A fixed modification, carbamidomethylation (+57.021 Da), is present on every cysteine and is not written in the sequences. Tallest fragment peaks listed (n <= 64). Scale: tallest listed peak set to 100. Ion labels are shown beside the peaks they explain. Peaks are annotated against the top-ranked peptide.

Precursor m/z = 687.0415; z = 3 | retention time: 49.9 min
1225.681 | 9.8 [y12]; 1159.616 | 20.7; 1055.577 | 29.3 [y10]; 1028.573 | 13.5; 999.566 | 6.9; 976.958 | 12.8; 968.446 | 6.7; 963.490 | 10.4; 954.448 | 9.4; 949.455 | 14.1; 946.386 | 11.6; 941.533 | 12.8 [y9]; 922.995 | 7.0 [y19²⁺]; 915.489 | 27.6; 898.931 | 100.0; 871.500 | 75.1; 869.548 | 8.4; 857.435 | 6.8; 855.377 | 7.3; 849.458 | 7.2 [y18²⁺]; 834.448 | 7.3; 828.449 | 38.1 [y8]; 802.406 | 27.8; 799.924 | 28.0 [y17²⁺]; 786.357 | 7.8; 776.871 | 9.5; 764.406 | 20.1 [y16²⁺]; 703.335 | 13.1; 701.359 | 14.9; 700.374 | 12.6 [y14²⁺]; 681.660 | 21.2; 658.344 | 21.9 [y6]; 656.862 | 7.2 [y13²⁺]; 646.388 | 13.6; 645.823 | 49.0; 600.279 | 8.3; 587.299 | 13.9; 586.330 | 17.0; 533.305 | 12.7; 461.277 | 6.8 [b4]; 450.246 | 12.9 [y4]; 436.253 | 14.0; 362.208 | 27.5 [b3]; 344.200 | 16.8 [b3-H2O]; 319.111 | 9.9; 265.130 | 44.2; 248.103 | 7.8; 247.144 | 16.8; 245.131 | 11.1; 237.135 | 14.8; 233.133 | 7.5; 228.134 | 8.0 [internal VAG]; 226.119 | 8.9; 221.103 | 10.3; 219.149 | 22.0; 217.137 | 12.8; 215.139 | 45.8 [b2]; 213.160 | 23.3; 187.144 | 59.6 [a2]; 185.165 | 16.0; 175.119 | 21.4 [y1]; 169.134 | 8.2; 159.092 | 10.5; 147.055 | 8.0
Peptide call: TIFVAGASSGINLGIAHGFAR (confidence 99%)
PTMs: none
Formula: C93H147N27O26
Calculated mass: 2058.1011 Da
Error: +0.8 ppm
Explained intensity: 33%
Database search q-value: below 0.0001
Protein match: SDR family oxidoreductase (H16_A3592, Q0K5S1)
Protein positions: 14-34
Species: Cupriavidus necator
Observed mass: 2058.103 Da
Another precursor seems to contribute: GHELYWCLQPQLTLSGR, charge 3, m/z 686.68; its peaks: y5 = 533.31, b5 = 600.28, y6 = 646.39, b6 = 786.36, y8 = 871.50, b7 = 946.39, y9 = 999.57

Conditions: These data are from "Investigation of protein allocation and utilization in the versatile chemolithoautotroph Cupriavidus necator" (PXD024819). Species: Cupriavidus necator H16. Recorded for this sample: strain: H16 (DSM 428); genome: GCA_000009285.2; material: whole cells; setting: chemostat steady state; medium: minimal medium, ammonium limitation (fructose carbon source); dilution rate: 0.25 per hour. Proteins were cut into peptides with trypsin. The fragmentation method was HCD, and the measurements were made on Q Exactive HF.